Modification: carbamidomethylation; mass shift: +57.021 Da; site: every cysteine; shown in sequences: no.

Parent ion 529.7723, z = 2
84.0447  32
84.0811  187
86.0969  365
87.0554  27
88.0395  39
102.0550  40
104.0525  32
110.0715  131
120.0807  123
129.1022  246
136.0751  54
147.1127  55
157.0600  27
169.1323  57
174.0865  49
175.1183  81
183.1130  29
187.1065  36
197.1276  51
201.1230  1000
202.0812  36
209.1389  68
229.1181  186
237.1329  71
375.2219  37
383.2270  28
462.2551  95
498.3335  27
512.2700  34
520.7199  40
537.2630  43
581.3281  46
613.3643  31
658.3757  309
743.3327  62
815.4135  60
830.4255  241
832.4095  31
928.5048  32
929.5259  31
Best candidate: DIGDPVSVEK (firm, 99%)
Modified residues: none | Formula: C45H75N11O18 | Precursor error: +0.8 ppm | Share of listed intensity explained: 73% | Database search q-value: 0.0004 | Stretches of unproven order: D1-I2, G3-D4, P5-V6, V8-E9
Fragment ions:
84.0447  32 imm. E-H2O
84.0811  187 imm. K-NH3
86.0969  365 imm. L/I
87.0554  27 unassigned
88.0395  39 a1+
102.0550  40 imm. E
104.0525  32 unassigned
110.0715  131 unassigned
120.0807  123 unassigned
129.1022  246 y1-H2O+
136.0751  54 unassigned
147.1127  55 y1+
157.0600  27 unassigned
169.1323  57 int PV-CO
174.0865  49 unassigned
175.1183  81 unassigned
183.1130  29 unassigned
187.1065  36 int VS
197.1276  51 int PV
201.1230  1000 a2+
202.0812  36 unassigned
209.1389  68 unassigned
229.1181  186 b2+
237.1329  71 unassigned
375.2219  37 y3+
383.2270  28 int PVSV
462.2551  95 y4+
498.3335  27 unassigned
512.2700  34 int PVSVE
520.7199  40 unassigned
537.2630  43 unassigned
581.3281  46 unassigned
613.3643  31 unassigned
658.3757  309 y6+
743.3327  62 unassigned
815.4135  60 unassigned
830.4255  241 y8+
832.4095  31 unassigned
928.5048  32 unassigned
929.5259  31 unassigned

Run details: Taxon: Bacillus atrophaeus ATCC 9372. Recorded for this sample: strain: ATCC 9372; material: spores; extract: SDS-PAGE single band, trypsin digest. Protease for the digest: trypsin. MS instrument: Q Exactive HF.